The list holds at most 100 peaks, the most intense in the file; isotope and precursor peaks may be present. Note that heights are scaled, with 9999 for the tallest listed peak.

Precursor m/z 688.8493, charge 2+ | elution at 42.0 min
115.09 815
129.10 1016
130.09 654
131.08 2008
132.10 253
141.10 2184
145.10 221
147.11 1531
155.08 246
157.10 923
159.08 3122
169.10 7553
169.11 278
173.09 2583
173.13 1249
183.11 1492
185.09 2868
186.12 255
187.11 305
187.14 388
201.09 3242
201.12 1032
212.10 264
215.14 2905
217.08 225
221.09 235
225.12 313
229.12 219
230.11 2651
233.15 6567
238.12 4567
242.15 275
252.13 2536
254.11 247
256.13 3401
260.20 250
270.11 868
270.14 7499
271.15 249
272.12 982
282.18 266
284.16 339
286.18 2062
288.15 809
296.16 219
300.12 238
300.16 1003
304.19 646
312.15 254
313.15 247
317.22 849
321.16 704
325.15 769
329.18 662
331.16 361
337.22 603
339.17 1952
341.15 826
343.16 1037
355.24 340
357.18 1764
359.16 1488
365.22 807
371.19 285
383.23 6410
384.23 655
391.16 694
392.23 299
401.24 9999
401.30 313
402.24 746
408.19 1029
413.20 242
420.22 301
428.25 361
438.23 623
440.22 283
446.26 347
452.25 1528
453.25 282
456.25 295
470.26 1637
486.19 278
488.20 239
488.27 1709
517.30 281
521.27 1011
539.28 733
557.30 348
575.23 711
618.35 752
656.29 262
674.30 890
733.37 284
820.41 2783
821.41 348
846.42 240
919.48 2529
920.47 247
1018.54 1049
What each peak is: y1 +K at 147.11; y3 +AV at 317.22; y4 +E at 446.26; y5 +A at 517.30; y6 +T at 618.35; y7 +D at 733.37; y8 +S at 820.41; y9 +V at 919.48; y10 +V at 1018.54; b2 +SA at 159.08; b3 +A at 230.11; b4 +E at 359.16; b6 +VV at 557.30; y1-H2O at 129.10; y1-NH3 at 130.09; y4-H2O at 428.25; b3-H2O at 212.10; b4-H2O at 341.15; b5-H2O at 440.22; b6-H2O at 539.28; a2 at 131.08; a4 at 331.16; y8 isotope at 821.41
Candidate: SAAEVVSDTAEAVK (almost certain, 99%)
Monoisotopic mass: 1375.6831 Da
Bonds covered: 11 of 13
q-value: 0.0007
Observed mass: 1375.684 Da
Order not shown by the fragments: S1-A2, A12-V13

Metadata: Species of origin: Arabidopsis thaliana. Conditions of this sample: strain: Col-0; genotype: wild type; extract: heat-stable protein fraction. Proteolysis: trypsin. Fragmentation: HCD; instrument: Q Exactive HF.